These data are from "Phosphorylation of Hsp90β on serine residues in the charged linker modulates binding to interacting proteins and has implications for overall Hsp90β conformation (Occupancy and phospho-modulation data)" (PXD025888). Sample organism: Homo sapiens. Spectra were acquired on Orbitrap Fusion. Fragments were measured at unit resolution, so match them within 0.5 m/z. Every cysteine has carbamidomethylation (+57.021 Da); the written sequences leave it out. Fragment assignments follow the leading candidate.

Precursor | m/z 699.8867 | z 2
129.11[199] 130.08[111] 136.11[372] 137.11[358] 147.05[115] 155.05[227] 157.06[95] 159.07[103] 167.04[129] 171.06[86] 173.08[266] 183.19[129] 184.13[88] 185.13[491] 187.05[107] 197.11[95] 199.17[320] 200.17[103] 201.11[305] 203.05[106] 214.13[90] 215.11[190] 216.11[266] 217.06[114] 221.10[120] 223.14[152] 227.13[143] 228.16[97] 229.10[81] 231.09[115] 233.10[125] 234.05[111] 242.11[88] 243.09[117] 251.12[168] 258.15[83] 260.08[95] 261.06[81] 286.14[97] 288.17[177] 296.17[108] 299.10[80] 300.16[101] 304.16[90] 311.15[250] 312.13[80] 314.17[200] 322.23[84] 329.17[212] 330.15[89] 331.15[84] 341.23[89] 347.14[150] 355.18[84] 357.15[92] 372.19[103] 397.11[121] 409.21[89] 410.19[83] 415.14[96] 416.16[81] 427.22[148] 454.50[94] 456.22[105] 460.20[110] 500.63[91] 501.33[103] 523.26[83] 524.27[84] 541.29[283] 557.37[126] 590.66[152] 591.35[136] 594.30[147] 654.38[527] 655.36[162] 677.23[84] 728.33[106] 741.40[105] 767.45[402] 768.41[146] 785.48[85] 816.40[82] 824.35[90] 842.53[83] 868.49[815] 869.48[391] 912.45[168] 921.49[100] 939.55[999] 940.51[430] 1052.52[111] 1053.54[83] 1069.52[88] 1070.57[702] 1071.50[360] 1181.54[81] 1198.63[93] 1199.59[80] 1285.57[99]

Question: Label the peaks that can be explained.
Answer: 173.08 (a2); 183.19 (b2-18); 185.13 (y1); 201.11 (b2); 296.17 (y2-18); 311.15 (b3-18); 314.17 (y2); 329.17 (b3); 409.21 (y3-18); 427.22 (y3); 460.20 (b4); 523.26 (y4-18); 524.27 (y4-17); 541.29 (y4); 654.38 (y5); 655.36 (y5 isotope); 728.33 (b7-17); 767.45 (y6); 768.41 (y6 isotope); 868.49 (y7); 869.48 (y7 isotope); 921.49 (y8-18); 939.55 (y8); 940.51 (y8 isotope); 1070.57 (y9); 1071.50 (y9 isotope); 1198.63 (y10); 1199.59 (y10 isotope); 1285.57 (y11)

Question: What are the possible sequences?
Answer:
1) LSQMATILNLER[Label:13C(6)15N(4)] (very strong)

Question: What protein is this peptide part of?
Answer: Conserved oligomeric Golgi complex subunit 4 (COG4, Q9H9E3), residues 730 to 741.

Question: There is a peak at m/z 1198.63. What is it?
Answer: m/z 1198.63 represents y10, namely the last 10 residues (QMATILNLER), charge 1+.

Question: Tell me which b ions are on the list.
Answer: b2, b3 and b4.

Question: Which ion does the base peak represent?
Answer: m/z 939.55 = y8; the last 8 residues (ATILNLER), charge 1+.